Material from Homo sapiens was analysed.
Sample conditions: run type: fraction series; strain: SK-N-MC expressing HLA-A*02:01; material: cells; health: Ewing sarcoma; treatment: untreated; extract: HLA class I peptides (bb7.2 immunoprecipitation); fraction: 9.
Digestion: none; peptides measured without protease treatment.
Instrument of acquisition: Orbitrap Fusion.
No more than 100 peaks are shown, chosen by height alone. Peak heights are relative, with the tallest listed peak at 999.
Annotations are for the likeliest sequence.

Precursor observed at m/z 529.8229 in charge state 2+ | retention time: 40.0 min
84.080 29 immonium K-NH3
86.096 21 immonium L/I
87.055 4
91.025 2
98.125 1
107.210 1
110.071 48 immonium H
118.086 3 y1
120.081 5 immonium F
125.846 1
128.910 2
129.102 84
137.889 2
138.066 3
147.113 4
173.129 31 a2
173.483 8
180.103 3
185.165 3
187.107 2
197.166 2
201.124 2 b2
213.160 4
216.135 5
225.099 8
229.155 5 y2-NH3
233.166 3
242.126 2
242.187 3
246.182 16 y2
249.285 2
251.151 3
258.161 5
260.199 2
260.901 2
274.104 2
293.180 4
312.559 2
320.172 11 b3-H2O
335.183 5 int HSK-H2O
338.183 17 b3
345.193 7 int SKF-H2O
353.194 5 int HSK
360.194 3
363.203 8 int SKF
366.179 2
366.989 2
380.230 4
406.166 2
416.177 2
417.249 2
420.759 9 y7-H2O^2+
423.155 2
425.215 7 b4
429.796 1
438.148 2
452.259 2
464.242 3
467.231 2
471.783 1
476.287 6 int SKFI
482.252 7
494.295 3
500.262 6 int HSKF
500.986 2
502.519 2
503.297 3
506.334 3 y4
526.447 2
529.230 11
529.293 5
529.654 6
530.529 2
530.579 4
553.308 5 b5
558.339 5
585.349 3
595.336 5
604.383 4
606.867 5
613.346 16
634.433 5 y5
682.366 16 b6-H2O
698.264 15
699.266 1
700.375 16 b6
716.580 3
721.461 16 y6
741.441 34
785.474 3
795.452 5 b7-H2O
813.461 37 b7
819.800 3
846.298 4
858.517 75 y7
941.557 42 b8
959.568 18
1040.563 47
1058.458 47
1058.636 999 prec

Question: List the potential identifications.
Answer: SLHSKFIKV, probability 0.99

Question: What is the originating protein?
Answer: Forkhead box protein O4 (FOXO4, P98177), residues 159 to 167.

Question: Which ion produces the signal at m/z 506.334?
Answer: At m/z 506.334: y4, corresponding to the last 4 residues (FIKV), charge 1+.

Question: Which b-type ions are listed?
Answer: b2, b3, b4, b5, b6, b7 and b8.